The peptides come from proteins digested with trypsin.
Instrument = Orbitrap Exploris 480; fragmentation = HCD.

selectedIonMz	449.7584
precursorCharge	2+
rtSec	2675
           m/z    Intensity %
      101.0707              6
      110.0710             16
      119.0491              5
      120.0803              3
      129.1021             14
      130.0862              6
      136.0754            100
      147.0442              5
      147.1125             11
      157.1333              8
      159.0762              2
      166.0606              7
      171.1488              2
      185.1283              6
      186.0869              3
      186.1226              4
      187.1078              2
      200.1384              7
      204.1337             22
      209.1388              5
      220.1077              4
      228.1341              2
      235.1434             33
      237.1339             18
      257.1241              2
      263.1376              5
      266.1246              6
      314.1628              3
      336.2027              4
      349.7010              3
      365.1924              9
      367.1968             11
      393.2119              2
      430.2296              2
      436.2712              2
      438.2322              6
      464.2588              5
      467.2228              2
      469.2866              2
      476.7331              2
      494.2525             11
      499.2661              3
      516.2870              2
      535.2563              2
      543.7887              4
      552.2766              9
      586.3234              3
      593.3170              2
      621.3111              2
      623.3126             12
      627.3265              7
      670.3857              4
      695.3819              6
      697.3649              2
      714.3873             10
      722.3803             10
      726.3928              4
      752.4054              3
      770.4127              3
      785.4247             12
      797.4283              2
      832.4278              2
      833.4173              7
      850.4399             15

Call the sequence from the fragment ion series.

The precursor at m/z 449.7584 with charge 2+ has a neutral mass of 897.502 Da.

The y ions, taken from the C-terminus, build up from water plus a proton (19.018):
y1 147.1125: +128.0947 = K
y2 204.1337: +57.0212 = G
y4 430.2296: +226.0959 = a gap that may be E + P (this step gives no order)
y5 586.3234: +156.0938 = R
y6 714.3873: +128.0639 = Q
y7 785.4247: +71.0374 = A
MH+ - last y ion: 113.08 = L/I

From the N-terminus, the b series, with one proton (1.007) as its origin:
b2 185.1283: +184.1210 = a gap that may be A + L/I (this step gives no order)
b4 469.2866: +284.1583 = a gap that may be Q + R (this step gives no order)
b6 695.3819: +226.0953 = a gap that may be E + P (this step gives no order)
b7 752.4054: +57.0235 = G
Interval from the last b ion to the full peptide (MH+ less H2O): 128.09 = K

Reading, N- to C-terminus: LAQR<gap 226.0953>GK (unresolved stretches are given as masses). Each L may be isoleucine.

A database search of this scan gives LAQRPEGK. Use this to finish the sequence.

PE weighs 226.095, for the gap of 226.0953.
The peptide's calculated mass is 897.503 Da.

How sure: 99%
Annotation: {"101.0707": "imm. Q", "129.1021": "y1-H2O", "130.0862": "y1-NH3", "147.1125": "y1", "157.1333": "a2", "185.1283": "b2", "186.1226": "y2-H2O", "187.1078": "y2-NH3", "204.1337": "y2", "393.2119": "y7²⁺", "430.2296": "y4", "469.2866": "b4", "586.3234": "y5", "695.3819": "b6", "697.3649": "y6-NH3", "714.3873": "y6", "752.4054": "b7", "785.4247": "y7"}